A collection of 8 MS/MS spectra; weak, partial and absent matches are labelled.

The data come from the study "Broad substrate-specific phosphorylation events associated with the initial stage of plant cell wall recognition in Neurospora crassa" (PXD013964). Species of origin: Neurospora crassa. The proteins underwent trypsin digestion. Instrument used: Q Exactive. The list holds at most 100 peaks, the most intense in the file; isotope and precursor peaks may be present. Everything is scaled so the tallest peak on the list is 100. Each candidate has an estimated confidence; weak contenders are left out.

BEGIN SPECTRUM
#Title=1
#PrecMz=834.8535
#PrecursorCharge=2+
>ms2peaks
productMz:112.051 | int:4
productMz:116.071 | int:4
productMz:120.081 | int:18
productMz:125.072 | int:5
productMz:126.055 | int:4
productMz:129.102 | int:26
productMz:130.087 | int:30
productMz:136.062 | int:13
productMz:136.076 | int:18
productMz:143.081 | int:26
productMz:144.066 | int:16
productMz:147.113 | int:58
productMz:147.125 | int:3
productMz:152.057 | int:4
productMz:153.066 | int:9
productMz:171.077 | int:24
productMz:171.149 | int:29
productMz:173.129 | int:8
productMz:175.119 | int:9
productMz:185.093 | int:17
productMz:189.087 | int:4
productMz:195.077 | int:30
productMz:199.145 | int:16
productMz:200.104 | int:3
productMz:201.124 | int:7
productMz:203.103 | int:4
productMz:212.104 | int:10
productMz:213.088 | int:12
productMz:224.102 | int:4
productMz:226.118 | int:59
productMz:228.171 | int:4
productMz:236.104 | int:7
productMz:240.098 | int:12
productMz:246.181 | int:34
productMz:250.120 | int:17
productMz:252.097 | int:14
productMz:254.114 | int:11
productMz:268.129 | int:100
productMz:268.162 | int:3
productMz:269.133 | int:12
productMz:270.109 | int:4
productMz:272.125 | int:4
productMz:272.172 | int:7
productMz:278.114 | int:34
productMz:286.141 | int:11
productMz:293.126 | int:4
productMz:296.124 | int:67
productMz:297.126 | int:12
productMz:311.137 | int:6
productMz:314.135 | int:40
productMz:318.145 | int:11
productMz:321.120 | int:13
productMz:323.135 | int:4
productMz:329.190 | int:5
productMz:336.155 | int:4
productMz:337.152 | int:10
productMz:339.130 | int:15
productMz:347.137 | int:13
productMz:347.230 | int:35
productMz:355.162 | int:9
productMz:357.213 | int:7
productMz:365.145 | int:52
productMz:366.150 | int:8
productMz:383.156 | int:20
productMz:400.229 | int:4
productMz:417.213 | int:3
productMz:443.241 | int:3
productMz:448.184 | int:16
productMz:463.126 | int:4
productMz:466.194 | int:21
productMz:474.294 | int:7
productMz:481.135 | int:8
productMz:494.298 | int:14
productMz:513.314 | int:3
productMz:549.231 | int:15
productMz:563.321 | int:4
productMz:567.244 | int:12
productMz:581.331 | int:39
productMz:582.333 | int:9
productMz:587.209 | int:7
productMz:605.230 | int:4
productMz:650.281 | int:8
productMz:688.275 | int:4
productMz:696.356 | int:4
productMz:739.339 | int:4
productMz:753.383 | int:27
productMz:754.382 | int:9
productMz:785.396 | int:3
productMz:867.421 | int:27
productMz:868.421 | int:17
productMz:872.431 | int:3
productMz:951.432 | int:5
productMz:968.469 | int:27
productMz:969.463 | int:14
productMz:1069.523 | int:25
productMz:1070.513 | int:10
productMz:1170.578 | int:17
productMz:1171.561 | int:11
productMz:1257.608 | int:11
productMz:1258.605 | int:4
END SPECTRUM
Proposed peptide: (ac)-TS(ph)TSTTTNGDSFTVK
Certainty: fair, 70%
Also possible: (ac)-T(ph)STSTTTNGDSFTVK (speculative, 15%); (ac)-TST(ph)STTTNGDSFTVK (speculative, 10%)
Peak labels (best match): a1 (116.07) | imm(F) (120.08) | y1-H2O (129.10) | y1-NH3 (130.09) | b1 (144.07) | y1 (147.11) | b2-H3PO4 (213.09) | y2-H2O (228.17) | y2 (246.18) | b3-H3PO4 (314.14) | int. SFT-H2O (318.15) | int. SFT (336.16) | y3 (347.23) | b4-H2O (481.14) | y4 (494.30) | y5-H2O (563.32) | y5 (581.33) | y5 isotope (582.33) | y6 (696.36) | y7 (753.38) | y7 isotope (754.38) | y8 (867.42) | y8 isotope (868.42) | y9-NH3 (951.43) | y9 (968.47) | y10 (1069.52) | y11 (1170.58) | y12 (1257.61) | y12 isotope (1258.61)

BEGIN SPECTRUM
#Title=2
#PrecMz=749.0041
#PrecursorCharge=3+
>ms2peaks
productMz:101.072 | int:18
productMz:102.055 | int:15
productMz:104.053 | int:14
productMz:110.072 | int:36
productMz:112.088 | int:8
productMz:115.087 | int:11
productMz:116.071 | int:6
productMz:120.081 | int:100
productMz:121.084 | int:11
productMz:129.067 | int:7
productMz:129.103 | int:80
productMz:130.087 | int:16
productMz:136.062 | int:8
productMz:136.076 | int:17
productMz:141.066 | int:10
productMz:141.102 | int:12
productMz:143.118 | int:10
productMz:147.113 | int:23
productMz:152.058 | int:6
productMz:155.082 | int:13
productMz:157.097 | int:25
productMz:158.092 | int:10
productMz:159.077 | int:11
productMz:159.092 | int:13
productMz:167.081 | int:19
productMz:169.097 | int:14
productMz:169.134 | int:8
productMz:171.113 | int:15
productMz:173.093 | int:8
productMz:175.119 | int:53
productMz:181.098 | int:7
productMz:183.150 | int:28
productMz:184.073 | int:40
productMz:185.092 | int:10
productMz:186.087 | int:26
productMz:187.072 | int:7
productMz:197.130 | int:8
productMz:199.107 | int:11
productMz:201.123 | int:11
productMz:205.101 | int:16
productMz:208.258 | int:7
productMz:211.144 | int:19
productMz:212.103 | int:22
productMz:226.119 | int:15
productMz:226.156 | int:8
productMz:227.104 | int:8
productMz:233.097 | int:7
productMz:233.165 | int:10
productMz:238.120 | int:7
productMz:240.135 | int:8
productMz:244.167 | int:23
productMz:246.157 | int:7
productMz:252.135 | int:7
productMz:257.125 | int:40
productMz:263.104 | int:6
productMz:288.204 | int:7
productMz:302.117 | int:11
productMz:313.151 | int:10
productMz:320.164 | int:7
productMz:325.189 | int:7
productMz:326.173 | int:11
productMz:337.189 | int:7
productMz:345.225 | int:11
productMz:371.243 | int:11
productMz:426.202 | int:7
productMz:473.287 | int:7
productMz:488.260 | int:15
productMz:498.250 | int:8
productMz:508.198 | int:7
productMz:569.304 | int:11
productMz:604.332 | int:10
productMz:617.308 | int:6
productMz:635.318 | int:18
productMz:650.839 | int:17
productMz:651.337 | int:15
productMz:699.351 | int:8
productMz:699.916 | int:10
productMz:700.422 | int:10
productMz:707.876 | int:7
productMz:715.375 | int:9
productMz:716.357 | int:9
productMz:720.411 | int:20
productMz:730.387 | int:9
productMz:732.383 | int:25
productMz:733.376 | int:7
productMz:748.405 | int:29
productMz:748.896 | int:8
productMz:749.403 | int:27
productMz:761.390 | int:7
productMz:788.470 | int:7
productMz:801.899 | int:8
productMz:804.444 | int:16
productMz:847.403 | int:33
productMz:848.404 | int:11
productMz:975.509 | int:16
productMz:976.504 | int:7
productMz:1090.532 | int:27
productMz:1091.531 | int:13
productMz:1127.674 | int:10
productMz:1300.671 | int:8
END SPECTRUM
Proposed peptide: TMS(ph)DKTSNPLDKDQMQGLR
Certainty: good, 90%
Peak labels: imm(Q) (101.07) | imm(M) (104.05) | imm(R-NH3) (112.09) | y1-NH3 (158.09) | y1 (175.12) | a2 (205.10) | b2 (233.10) | y2 (288.20) | b3-H3PO4 (302.12) | int. NPL (325.19) | int. PLD (326.17) | y3 (345.23) | y4 (473.29) | y8²⁺ (488.26) | y5 (604.33) | y11²⁺ (650.84) | y11²⁺ isotope (651.34) | y12-NH3²⁺ (699.35) | precursor-H3PO4³⁺ (716.36) | y6 (732.38) | y14²⁺ (801.90) | y7 (847.40) | y7 isotope (848.40) | y8 (975.51) | y8 isotope (976.50) | y9 (1090.53) | y9 isotope (1091.53) | y11 (1300.67)

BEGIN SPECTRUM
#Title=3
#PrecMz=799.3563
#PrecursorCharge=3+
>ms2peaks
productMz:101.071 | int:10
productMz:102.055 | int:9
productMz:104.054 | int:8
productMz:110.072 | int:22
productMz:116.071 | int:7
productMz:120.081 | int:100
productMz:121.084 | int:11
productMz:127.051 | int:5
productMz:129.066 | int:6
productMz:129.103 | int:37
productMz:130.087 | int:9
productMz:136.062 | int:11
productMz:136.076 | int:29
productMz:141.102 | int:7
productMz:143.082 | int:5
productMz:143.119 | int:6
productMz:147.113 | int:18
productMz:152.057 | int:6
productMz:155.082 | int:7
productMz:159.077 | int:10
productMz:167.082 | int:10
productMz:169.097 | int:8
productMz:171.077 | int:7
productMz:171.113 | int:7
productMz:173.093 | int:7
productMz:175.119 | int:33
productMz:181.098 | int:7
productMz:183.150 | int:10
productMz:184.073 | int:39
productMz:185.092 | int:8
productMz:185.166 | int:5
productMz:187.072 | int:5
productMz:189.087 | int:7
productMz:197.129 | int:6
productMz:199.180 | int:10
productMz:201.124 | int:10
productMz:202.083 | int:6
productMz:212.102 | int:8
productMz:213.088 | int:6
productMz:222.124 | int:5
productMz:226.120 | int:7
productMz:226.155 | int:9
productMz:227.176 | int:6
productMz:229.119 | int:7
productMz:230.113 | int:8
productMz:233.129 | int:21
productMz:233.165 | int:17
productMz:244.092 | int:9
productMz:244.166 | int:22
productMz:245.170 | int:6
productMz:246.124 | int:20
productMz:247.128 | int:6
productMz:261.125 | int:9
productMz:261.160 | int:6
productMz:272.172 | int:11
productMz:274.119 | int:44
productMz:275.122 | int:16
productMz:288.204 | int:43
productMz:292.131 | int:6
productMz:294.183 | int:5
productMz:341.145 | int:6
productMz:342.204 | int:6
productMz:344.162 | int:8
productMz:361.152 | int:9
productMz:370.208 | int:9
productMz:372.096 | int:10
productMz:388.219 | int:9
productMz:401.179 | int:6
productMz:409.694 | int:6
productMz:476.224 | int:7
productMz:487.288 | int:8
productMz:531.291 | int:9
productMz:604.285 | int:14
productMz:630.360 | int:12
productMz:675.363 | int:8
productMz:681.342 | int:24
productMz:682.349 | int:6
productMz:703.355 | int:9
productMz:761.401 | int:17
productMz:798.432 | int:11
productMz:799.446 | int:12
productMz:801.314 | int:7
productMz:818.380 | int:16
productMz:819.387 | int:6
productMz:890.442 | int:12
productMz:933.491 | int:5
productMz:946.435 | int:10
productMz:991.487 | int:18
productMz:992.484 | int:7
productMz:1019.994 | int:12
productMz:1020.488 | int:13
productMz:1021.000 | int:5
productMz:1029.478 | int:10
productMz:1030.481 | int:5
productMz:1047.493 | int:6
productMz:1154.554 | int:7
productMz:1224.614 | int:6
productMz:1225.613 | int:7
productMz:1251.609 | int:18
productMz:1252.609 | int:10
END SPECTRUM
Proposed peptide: RSYS(ph)QVDQTPYTEMVQDLR
Certainty: fair, 65%
Also possible: RS(ph)YSQVDQTPYTEMVQDLR (speculative, 35%)
Peak labels (best match): imm(Q) (101.07) | imm(E) (102.06) | imm(M) (104.05) | imm(Y) (136.08) | y1 (175.12) | y2 (288.20) | b7-H3PO4²⁺ (409.69) | b4-H3PO4 (476.22) | y4 (531.29) | b5-H3PO4 (604.29) | y5 (630.36) | b6-H3PO4 (703.36) | y6 (761.40) | b7-H3PO4 (818.38) | b7-H3PO4 isotope (819.39) | y7 (890.44) | b8-H3PO4 (946.44) | y8 (991.49) | y8 isotope (992.48) | b9-H3PO4 (1047.49) | y9 (1154.55) | y10 (1251.61) | y10 isotope (1252.61)

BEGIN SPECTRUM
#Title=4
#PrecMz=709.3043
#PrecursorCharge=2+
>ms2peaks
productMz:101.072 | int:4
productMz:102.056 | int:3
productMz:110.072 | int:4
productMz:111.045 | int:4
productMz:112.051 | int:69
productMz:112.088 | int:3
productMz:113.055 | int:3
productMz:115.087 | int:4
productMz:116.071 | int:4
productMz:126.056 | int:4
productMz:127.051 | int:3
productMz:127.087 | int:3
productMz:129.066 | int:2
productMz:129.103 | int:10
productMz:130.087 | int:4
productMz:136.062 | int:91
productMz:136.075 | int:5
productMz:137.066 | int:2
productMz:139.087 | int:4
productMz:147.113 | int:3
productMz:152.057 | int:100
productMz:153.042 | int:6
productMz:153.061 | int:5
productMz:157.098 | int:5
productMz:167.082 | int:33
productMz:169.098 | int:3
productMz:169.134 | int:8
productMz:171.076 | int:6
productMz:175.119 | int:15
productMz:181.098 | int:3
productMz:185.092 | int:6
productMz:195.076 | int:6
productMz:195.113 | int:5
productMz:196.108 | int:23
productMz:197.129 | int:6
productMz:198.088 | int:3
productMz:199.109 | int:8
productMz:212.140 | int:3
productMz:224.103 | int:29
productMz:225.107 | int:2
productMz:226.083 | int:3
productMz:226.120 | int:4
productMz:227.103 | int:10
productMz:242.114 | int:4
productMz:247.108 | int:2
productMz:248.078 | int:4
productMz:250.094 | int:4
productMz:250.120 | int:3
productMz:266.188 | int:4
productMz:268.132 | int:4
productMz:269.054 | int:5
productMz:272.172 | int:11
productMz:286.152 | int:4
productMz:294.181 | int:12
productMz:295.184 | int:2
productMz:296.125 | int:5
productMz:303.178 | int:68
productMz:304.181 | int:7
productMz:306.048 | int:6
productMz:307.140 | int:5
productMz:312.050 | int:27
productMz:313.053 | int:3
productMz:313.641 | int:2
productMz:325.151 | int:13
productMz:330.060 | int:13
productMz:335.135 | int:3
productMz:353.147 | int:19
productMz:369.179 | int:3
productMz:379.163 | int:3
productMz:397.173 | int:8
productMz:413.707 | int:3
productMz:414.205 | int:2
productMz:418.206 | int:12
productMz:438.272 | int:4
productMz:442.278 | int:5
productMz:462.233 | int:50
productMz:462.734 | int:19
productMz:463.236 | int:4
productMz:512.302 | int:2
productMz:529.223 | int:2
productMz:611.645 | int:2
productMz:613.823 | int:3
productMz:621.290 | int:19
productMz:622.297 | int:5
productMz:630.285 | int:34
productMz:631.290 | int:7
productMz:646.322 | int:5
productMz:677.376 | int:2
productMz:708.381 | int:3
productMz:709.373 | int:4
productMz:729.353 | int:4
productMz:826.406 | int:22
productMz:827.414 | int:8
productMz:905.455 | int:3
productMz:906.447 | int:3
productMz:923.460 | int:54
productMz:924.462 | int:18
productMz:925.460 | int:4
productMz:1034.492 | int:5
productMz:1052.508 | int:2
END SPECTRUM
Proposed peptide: TS(ph)PEPPVPDDQR
Certainty: good, 90%
Also possible: T(ph)SPEPPVPDDQR (speculative, 5%)
Peak labels (best match): imm(Q) (101.07) | imm(E) (102.06) | imm(R-NH3) (112.09) | b2-H3PO4 (171.08) | y1 (175.12) | b3-H3PO4 (268.13) | b2 (269.05) | y2-NH3 (286.15) | int. PPV (294.18) | int. PPV isotope (295.18) | y2 (303.18) | y2 isotope (304.18) | b4-H3PO4 (397.17) | y7²⁺ (413.71) | y7²⁺ isotope (414.21) | y3 (418.21) | y8²⁺ (462.23) | y8²⁺ isotope (462.73) | y8²⁺ 2nd isotope (463.24) | int. PPVPDD (621.29) | int. PPVPDD isotope (622.30) | y5 (630.29) | y5 isotope (631.29) | y6 (729.35) | y7 (826.41) | y7 isotope (827.41) | y8-H2O (905.46) | y8 (923.46) | y8 isotope (924.46) | y8 2nd isotope (925.46) | y9-H2O (1034.49) | y9 (1052.51)

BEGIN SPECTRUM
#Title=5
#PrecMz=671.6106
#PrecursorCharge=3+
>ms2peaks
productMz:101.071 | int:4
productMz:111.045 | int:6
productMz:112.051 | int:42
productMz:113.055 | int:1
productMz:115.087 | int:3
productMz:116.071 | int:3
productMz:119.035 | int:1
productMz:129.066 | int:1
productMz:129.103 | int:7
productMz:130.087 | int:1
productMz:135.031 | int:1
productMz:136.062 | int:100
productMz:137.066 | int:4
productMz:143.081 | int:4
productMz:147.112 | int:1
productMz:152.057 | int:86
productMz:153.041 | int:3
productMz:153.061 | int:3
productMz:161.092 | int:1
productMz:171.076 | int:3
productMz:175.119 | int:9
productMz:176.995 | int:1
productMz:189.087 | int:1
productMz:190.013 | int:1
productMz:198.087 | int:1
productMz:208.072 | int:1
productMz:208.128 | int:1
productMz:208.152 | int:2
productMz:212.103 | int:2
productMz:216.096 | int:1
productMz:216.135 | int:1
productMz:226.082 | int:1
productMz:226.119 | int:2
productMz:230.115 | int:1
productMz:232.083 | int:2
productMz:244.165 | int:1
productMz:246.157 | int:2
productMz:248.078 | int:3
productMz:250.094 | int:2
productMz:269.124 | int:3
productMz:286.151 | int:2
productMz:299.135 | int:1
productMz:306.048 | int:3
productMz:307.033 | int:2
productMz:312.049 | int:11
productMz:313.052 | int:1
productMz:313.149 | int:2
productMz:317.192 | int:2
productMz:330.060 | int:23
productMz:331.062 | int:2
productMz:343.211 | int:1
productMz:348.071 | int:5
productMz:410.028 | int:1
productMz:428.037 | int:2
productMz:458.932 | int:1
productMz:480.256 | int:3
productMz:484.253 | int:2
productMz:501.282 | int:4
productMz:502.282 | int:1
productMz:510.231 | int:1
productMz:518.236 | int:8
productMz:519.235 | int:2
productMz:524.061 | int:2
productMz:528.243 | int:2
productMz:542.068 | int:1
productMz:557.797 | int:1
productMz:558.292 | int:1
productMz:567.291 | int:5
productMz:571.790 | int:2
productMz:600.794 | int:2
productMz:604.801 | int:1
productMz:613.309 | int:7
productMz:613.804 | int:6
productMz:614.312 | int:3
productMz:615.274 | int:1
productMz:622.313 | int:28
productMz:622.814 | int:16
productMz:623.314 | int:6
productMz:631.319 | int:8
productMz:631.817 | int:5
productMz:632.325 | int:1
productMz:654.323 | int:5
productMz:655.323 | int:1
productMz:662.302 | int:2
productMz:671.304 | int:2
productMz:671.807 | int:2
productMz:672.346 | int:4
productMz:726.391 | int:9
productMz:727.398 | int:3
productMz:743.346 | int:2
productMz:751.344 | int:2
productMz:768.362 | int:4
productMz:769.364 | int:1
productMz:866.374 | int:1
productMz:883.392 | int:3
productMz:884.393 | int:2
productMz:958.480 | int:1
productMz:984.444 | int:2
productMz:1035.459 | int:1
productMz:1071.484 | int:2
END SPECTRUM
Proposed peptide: AAS(ph)TSQSTQSTDNSSYAAR
Certainty: speculative, 30%
Also possible: AASTSQS(ph)TQSTDNSSYAAR (speculative, 15%); AASTS(ph)QSTQSTDNSSYAAR (speculative, 15%); AASTSQST(ph)QSTDNSSYAAR (speculative, 10%)
Peak labels (best match): imm(Q) (101.07) | a2 (115.09) | b2 (143.08) | y1 (175.12) | b3-H3PO4 (212.10) | y2 (246.16) | b4-H3PO4 (313.15) | y3 (317.19) | y4 (480.26) | b6-H3PO4 (528.24) | y5 (567.29) | b7-H3PO4 (615.27) | y6 (654.32) | y6 isotope (655.32) | y7-NH3 (751.34) | y7 (768.36) | y7 isotope (769.36) | y8-NH3 (866.37) | y8 (883.39) | y8 isotope (884.39) | y9 (984.44) | y10 (1071.48)

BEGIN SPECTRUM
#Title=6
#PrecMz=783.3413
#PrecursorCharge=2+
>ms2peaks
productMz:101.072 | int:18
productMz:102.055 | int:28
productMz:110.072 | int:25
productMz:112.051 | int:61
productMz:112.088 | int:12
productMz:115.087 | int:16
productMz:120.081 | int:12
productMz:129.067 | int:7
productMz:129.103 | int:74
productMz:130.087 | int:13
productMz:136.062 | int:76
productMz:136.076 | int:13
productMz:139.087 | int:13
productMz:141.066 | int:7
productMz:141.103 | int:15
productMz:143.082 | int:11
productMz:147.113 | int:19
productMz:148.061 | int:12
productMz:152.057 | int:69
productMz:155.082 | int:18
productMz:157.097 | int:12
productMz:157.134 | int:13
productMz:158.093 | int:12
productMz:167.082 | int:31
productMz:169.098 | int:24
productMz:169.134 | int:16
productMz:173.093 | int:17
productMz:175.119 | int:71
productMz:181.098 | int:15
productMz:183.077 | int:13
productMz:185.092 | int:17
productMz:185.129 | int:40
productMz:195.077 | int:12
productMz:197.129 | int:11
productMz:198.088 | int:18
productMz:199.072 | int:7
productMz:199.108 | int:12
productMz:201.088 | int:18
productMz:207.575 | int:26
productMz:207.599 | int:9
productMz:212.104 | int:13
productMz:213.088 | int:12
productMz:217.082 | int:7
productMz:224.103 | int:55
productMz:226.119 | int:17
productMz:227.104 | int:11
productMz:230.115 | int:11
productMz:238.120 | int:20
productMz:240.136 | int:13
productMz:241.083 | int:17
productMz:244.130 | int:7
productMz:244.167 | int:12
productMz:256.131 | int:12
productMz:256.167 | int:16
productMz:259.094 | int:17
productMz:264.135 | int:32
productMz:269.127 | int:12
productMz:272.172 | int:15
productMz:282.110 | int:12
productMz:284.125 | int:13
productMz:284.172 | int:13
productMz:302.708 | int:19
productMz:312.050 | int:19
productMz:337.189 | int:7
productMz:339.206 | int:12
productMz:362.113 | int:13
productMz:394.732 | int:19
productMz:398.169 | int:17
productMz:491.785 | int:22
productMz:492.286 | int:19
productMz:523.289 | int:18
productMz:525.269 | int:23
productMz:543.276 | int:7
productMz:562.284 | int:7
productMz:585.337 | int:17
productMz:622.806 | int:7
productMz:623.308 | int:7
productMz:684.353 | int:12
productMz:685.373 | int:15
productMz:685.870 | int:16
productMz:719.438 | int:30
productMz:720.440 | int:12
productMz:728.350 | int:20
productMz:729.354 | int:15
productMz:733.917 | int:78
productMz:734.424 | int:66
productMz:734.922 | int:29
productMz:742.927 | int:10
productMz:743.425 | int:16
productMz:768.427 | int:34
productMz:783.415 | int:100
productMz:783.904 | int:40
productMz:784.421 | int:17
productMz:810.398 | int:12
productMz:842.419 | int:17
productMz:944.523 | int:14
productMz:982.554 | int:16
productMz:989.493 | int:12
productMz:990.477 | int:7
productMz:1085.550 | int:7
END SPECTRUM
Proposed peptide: S(ph)PGPSAFNSATGQHK
Certainty: good, 90%
Peak labels: imm(Q) (101.07) | imm(H) (110.07) | imm(F) (120.08) | y1-H2O (129.10) | y1-NH3 (130.09) | y1 (147.11) | b2-H3PO4 (167.08) | b3-H3PO4 (224.10) | y2 (284.17) | y12²⁺ (622.81) | y12²⁺ isotope (623.31) | y8 (842.42) | y9 (989.49)

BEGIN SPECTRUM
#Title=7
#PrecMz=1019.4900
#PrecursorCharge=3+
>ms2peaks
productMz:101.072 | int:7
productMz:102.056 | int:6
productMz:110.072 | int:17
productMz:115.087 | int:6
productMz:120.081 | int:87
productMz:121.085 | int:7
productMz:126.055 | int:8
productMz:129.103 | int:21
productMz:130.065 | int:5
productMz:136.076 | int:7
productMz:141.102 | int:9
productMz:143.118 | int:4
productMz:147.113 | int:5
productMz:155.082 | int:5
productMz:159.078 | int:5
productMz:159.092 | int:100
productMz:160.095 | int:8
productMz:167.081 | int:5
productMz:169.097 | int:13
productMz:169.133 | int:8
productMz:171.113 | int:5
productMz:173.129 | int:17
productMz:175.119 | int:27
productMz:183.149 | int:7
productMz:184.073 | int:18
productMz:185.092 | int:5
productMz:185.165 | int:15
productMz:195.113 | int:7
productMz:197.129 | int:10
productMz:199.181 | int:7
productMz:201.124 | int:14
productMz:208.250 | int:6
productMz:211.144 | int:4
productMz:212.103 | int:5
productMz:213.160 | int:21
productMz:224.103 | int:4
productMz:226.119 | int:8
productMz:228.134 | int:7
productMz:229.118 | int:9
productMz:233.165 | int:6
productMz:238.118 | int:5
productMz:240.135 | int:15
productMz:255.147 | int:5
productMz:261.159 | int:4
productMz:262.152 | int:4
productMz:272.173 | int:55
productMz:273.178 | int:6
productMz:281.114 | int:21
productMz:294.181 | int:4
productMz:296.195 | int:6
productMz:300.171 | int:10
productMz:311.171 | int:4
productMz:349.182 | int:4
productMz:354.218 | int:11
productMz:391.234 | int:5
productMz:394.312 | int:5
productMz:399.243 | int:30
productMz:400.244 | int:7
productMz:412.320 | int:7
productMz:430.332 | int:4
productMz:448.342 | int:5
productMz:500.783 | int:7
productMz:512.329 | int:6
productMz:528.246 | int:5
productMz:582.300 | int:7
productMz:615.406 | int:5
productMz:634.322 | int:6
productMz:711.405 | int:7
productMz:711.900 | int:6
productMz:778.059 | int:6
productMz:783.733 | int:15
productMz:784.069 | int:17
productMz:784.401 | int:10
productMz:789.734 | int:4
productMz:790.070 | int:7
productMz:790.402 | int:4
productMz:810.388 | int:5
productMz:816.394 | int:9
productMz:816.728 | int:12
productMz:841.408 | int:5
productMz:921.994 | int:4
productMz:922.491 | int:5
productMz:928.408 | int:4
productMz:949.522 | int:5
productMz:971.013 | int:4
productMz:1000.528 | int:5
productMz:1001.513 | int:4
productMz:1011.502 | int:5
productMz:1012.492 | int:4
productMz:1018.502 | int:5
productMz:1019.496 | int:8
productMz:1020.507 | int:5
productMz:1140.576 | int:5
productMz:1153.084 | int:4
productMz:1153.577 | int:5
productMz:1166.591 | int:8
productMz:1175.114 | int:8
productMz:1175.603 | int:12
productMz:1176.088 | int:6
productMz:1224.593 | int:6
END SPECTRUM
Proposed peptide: VLWLPPFGEETTS(ph)PVAAT(ph)PIRPSTSSR
Certainty: fair, 70%
Also possible: VLWLPPFGEET(ph)TSPVAAT(ph)PIRPSTSSR (speculative, 10%); VLWLPPFGEETT(ph)SPVAAT(ph)PIRPSTSSR (speculative, 5%)
Peak labels (best match): imm(E) (102.06) | imm(F) (120.08) | imm(F) isotope (121.09) | imm(W) (159.09) | imm(W) isotope (160.10) | y1 (175.12) | a2 (185.17) | b2 (213.16) | y2 (262.15) | y3 (349.18) | b3 (399.24) | b3 isotope (400.24) | y9²⁺ (500.78) | b4 (512.33) | int. PPFGE (528.25) | y6 (634.32) | y14-H3PO4²⁺ (711.41) | y14-H3PO4²⁺ isotope (711.90) | precursor³⁺ (1019.50)

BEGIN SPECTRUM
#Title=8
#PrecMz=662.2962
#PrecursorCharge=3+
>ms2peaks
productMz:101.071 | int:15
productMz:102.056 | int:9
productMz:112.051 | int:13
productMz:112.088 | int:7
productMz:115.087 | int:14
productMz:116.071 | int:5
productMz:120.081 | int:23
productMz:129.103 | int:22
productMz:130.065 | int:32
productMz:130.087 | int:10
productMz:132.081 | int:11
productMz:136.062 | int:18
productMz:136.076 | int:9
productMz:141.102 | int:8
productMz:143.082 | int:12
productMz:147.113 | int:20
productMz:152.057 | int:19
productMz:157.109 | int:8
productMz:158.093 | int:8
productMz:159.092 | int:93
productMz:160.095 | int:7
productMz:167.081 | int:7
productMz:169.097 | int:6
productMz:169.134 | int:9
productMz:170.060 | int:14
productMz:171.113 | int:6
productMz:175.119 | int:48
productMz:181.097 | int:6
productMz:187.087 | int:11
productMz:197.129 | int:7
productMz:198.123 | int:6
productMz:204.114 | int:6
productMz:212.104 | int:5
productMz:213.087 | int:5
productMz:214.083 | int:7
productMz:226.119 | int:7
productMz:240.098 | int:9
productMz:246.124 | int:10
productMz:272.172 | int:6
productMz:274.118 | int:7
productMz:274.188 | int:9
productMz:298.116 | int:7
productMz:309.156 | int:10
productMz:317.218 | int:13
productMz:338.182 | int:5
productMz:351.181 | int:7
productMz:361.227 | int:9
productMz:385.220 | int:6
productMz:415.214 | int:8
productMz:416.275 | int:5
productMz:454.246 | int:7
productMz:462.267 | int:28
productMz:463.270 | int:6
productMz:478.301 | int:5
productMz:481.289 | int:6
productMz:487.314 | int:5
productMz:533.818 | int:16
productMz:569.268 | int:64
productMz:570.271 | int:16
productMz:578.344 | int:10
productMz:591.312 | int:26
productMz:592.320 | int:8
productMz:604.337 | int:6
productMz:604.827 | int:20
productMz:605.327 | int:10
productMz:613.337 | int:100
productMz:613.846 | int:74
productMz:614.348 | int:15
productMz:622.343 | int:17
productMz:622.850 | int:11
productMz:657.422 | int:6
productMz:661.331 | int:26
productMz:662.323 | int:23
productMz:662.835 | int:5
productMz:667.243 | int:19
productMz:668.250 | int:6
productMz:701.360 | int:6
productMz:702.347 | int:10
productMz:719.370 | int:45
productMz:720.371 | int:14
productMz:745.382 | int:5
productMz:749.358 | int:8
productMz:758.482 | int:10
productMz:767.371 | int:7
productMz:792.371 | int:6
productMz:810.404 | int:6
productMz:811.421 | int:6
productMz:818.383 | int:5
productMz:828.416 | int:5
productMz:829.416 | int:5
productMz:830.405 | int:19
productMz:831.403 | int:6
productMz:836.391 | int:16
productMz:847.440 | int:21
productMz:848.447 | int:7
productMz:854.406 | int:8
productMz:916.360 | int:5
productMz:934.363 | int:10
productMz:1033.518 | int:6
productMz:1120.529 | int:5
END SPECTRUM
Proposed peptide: RVES(ph)DPTSWQQETSVR
Certainty: firm, 99%
Peak labels: imm(Q) (101.07) | imm(E) (102.06) | imm(R-NH3) (112.09) | b2-NH3²⁺ (120.08) | y1-H2O (157.11) | y1-NH3 (158.09) | imm(W) (159.09) | imm(W) isotope (160.10) | y1 (175.12) | y2 (274.19) | y6-H2O²⁺ (351.18) | b3 (385.22) | y7-H2O²⁺ (415.21) | b4-H3PO4 (454.25) | y4 (462.27) | y4 isotope (463.27) | b5-H3PO4 (569.27) | b5-H3PO4 isotope (570.27) | y5 (591.31) | y5 isotope (592.32) | b5 (667.24) | b5 isotope (668.25) | y6-H2O (701.36) | y6-NH3 (702.35) | y6 (719.37) | y6 isotope (720.37) | b7-H3PO4 (767.37) | y7-NH3 (830.41) | y7-NH3 isotope (831.40) | y7 (847.44) | y7 isotope (848.45) | b8-H3PO4 (854.41) | b8-H2O (934.36) | y8 (1033.52) | y9 (1120.53)